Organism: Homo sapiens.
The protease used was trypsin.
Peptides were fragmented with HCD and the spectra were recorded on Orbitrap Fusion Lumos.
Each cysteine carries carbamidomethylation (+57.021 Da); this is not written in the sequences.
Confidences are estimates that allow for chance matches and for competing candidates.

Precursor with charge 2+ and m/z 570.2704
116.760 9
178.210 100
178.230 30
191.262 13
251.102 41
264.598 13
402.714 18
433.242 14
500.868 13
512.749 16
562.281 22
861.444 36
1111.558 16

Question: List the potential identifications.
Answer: DYGK(gg)ESQAK (confident)

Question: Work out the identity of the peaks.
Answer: a2+ 251.10 | y6++ 402.71 | y4+ 433.24 | y8++ 512.75 | y5+ 562.28 | y7+ 861.44